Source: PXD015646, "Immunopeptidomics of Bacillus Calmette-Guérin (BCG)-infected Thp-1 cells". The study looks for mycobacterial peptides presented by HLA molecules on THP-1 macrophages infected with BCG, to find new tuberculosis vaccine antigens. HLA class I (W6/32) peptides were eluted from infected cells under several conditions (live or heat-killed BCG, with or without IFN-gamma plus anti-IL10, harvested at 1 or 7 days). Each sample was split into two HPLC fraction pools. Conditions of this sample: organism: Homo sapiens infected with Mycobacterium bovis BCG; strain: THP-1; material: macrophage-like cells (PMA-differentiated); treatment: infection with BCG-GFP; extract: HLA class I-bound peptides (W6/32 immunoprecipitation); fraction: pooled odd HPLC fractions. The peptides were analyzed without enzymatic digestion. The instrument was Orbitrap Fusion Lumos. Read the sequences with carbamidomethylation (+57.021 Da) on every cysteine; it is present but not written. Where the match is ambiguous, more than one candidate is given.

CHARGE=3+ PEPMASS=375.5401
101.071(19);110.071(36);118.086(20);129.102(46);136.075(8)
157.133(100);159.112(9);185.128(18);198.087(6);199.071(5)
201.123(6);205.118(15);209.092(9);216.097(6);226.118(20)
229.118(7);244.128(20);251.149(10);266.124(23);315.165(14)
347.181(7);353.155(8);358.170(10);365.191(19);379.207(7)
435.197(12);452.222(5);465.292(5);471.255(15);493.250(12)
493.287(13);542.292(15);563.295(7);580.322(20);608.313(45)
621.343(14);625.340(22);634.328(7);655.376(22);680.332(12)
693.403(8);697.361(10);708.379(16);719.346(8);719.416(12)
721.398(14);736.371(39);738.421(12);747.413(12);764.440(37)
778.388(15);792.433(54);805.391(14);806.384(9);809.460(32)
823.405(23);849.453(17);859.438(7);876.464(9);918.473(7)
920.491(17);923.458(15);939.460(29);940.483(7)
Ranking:
- ALDKNIHQSV	near certain
Share of listed intensity explained: 45%
Cleavages seen: 7 of 9
Residues whose order the peaks leave open: A1-L2, D3-K4
Peak identities: 101.071 Q immonium; 110.071 H immonium; 118.086 y1+; 157.133 a2+; 185.128 b2+; 205.118 y2+; 315.165 y3-H2O+; 353.155 int(HQS); 358.170 int(DKN); 365.191 int(NIH); 379.207 int(IHQ); 452.222 y4-H2O+; 471.255 int(LDKN); 493.250 int(NIHQ); 493.287 int(KNIH); 542.292 b5+; 655.376 b6+; 680.332 y6-NH3+; 697.361 y6+; 764.440 a7+; 792.433 b7+; 920.491 b8+; 923.458 y8-NH3+; 940.483 y8+